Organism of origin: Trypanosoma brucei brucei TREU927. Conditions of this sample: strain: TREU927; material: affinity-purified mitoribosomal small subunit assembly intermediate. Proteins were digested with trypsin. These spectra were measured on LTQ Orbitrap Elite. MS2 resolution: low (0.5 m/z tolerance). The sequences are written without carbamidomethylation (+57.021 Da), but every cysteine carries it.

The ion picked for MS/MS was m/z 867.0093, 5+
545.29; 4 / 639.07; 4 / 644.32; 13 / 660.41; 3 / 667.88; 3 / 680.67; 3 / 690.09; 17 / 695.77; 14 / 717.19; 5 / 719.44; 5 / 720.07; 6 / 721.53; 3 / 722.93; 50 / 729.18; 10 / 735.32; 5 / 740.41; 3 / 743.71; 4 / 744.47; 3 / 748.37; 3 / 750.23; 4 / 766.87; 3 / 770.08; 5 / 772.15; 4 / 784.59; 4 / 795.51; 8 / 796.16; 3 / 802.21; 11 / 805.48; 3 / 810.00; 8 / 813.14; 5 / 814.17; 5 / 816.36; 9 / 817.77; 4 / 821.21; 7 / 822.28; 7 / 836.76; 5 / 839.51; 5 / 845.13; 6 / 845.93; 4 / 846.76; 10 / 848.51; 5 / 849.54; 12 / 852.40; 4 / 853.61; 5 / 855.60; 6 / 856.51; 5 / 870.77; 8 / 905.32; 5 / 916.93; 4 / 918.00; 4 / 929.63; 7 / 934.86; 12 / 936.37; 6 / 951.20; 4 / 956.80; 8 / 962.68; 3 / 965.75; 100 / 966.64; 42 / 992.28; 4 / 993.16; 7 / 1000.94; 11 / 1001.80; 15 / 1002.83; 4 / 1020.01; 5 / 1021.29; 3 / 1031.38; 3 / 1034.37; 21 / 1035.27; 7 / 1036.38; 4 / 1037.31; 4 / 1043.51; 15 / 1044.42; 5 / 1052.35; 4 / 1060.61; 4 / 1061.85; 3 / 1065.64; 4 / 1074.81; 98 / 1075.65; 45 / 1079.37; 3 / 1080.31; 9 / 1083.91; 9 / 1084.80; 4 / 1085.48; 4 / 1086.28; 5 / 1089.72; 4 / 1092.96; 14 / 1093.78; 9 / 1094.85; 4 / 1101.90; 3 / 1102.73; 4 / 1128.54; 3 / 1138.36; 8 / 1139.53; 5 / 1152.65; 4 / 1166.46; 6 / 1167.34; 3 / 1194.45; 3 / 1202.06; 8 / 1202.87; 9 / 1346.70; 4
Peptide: KPSYPTSFHYIFTAVEDTVFAPTISTPMEMAGSGGEGHDR
Match confidence: 0.90
Not ruled out: none
Calculated monoisotopic mass: 4329.9987 Da
Precursor mass error: +2.6 ppm
Bond coverage: 5 of 39
From protein: Mitochondrial SSU ribosomal protein (Tb11.02.0130, Q386Q7)
Protein positions: 236-275
Species: Trypanosoma brucei
Neutral mass: 4330.010 Da
Stretches of unproven order: K1-V15, E16-V19, P22-I24, S25-R40
Peak assignments:
y(16)++	810.00
y(19)++	965.75
y(20)++	1000.94
y(21)++	1074.81
b(15)++	870.77
b(19)++	1092.96